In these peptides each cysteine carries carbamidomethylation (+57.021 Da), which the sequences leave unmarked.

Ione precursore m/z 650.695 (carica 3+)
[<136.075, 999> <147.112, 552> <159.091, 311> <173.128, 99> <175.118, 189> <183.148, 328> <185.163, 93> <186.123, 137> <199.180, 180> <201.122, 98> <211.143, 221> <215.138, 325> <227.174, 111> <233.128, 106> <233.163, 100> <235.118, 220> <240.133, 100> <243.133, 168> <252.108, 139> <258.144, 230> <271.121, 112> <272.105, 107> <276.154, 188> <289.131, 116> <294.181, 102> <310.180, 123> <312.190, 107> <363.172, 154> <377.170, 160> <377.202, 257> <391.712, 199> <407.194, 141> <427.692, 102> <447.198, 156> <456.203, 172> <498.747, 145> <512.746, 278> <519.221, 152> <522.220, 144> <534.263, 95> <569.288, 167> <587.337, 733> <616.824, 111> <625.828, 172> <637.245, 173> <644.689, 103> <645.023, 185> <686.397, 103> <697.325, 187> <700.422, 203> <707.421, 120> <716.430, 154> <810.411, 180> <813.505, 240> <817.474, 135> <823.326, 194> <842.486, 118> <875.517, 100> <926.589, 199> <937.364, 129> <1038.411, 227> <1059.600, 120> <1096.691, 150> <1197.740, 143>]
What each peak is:
- 147.112: y1 +K
- 276.154: y2 +E
- 377.202: y3 +T
- 587.337: y5 +PI
- 700.422: y6 +L
- 813.505: y7 +L
- 926.589: y8 +L
- 1096.691: y10 +GL
- 1197.740: y11 +T
- 716.430: y13^2 +PH
- 289.131: b2 +CK
- 519.221: b4 +TE
- 377.170: b6^2 +PH
- 427.692: b7^2 +T
- 456.203: b8^2 +G
- 512.746: b9^2 +L
- 569.288: b10^2 +L
- 625.828: b11^2 +L
- 258.144: y2-H2O
- 707.421: y13-H2O^2
- 271.121: b2-H2O
- 272.105: b2-NH3
- 447.198: b8-H2O^2
- 616.824: b11-H2O^2
- 644.689: precursor-H2O^3
- 645.023: precursor-NH3^3
- 183.148: internal LP-CO
- 199.180: internal LL-CO
- 211.143: internal LP
- 215.138: internal IT
- 227.174: internal LL
- 235.118: internal PH
- 294.181: internal PIT-H2O
- 312.190: internal PIT
Sequences that fit:
  CKTEPHTGLLLLPITEK, probability 99%
Modified residues: only the fixed ones
Molecular formula: C87H148N22O26S
Theoretical neutral mass: 1949.0656 Da
Bond coverage: 12 of 16
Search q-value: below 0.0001
Protein match: Desmoplakin b (LOC115591463, A0A671W225)
Taxon: Sparus aurata
Observed mass: 1949.063 Da

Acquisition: Sample from Sparus aurata. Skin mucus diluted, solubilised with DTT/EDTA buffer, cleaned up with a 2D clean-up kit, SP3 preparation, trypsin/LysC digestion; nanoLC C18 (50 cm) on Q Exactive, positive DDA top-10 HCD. The sample: material: skin mucus; treatment: hypoxia. Enzyme: trypsin. For these measurements the instrument was Q Exactive.